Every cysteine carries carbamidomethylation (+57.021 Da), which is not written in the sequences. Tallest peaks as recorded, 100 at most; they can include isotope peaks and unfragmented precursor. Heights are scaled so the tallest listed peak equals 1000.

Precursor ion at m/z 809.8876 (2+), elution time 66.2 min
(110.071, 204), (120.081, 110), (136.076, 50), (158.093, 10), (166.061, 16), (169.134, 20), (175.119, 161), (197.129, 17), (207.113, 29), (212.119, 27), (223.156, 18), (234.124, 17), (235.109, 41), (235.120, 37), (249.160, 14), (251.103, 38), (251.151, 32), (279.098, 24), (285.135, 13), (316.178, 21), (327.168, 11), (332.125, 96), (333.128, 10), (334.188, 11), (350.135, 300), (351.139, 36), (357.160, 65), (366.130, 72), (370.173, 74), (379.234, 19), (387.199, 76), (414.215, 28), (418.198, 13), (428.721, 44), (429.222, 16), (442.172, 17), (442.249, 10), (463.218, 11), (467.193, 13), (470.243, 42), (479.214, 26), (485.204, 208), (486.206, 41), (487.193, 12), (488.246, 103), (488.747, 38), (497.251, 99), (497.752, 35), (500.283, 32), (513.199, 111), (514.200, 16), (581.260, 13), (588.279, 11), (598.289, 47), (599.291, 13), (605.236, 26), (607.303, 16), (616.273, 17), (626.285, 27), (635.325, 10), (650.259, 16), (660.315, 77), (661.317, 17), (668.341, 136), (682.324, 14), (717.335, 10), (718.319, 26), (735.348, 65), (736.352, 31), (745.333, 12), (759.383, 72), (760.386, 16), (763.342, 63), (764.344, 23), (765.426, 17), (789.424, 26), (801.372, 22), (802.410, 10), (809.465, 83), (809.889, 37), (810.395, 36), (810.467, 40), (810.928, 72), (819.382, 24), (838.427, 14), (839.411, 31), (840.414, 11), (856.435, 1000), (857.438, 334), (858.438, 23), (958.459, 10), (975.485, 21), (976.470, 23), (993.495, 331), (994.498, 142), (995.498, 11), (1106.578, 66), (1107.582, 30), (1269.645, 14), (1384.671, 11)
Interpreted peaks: y(7) (856.435), y(7) isotope (857.438), y(8) (993.495), b(3) (350.135), a(4) (485.204), immonium H (110.071), y(1) (175.119), y(8) isotope (994.498), b(4) (513.199), immonium F (120.081), y(8)-H2O^2+ (488.246), y(8)^2+ (497.251), b(3)-H2O (332.125), y(5) (660.315), y(3) (387.199), y(3)-NH3 (370.173), y(6) (759.383), internal SDY (366.130), y(9) (1106.578), a(6) (735.348), internal PVC (357.160), b(6) (763.342), immonium Y (136.076), a(5) (598.289), y(7)^2+ (428.721), internal PVCL (470.243), b(2) (235.109), a(4) isotope (486.206), y(8)-H2O^2+ isotope (488.747), internal DY-CO (251.103), parent^2+ (809.889), internal HP (235.120), parent^2+ isotope (810.395), b(3) isotope (351.139), y(8)^2+ isotope (497.752), y(4) (500.283), internal IH (251.151), y(7)-NH3 (839.411), a(6) isotope (736.352), y(9) isotope (1107.582), a(2) (207.113), internal YIH (414.215), b(5) (626.285), internal SDYI (479.214), internal DY (279.098), y(7) 2nd isotope (858.438), b(6) isotope (764.344), y(8)-NH3 (976.470), parent-NH3^2+ (801.372), y(8)-H2O (975.485), internal PV-CO (169.134), internal IH-CO (223.156), internal PV (197.129), y(5) isotope (661.317), b(4) isotope (514.200), y(6) isotope (760.386), y(7)^2+ isotope (429.222), y(7)-H2O (838.427), y(10) (1269.645), internal PVCLPD (682.324), a(5) isotope (599.291), b(6)-H2O (745.333), y(11) (1384.671), y(7)-NH3 isotope (840.414), internal HPV (334.188), y(8) 2nd isotope (995.498), y(10)^2+ (635.325), y(1)-NH3 (158.093), b(3)-H2O isotope (333.128)
Likeliest peptide: FSDYIHPVCLPDR
Confidence in the match: high
Could also be: none found
PTMs: only the fixed ones; Elemental formula: C73H107N19O21S; Theoretical neutral mass: 1617.7610 Da; Precursor error: -0.2 ppm; Share of listed intensity explained: 87%; Backbone bonds with an ion: 10 of 12; Protein's organism: Homo sapiens; Residues whose order the peaks leave open: F1-S2, P11-D12

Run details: organism=Homo sapiens. Experimental condition: clinical group: histologically normal; time: fetal; material: placenta; extract: basic reversed-phase peptide fractionation; method: basic reversed-phase fractionation, LTQ Orbitrap Elite; fraction: 18. The method of fragmentation was HCD.